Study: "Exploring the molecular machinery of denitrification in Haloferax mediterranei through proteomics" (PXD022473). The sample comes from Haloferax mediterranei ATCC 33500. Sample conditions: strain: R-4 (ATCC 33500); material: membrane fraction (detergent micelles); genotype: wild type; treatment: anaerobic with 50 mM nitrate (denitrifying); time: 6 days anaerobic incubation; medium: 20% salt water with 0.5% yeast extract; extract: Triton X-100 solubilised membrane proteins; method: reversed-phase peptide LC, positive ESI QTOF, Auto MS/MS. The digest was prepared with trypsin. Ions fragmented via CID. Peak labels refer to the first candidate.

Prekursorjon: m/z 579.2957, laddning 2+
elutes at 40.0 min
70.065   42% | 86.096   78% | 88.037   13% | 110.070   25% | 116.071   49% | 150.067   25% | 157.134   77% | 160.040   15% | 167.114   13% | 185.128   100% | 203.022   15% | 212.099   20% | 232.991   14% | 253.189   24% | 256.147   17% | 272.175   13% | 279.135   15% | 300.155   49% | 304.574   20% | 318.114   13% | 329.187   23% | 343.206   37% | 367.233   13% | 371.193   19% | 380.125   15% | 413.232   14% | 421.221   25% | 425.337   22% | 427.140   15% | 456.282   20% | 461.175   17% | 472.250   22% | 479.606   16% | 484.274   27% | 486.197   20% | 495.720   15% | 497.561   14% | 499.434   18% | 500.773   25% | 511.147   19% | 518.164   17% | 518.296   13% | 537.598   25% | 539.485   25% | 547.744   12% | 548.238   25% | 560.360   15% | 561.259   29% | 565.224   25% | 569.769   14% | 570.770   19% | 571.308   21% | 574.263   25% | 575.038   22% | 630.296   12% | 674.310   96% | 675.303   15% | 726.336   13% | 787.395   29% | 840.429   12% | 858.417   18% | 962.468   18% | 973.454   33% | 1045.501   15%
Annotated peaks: 116.071 [y1], 272.175 [y2], 343.206 [y3], 472.250 [y4], 674.310 [y6], 787.395 [y7], 858.417 [y8], 973.454 [y9], 185.128 [b2], 300.155 [b3], 371.193 [b4], 484.274 [b5], 571.308 [b6], 840.429 [y8-H2O], 157.134 [a2], 456.282 [a5], 570.770 [p-NH3²⁺], 70.065 [imm. P], 86.096 [imm. L/I]
Peptide call: LADALSDEARP
Certainty: 99%
Other candidates: n/a
Modified residues: none; Share of listed intensity explained: 48%; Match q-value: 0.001; Protein match: DNA-binding protein (HFX_2883, I3R8J3); Protein positions: 324-334; Precursor neutral mass: 1156.577 Da; Residues whose order the peaks leave open: L1-A2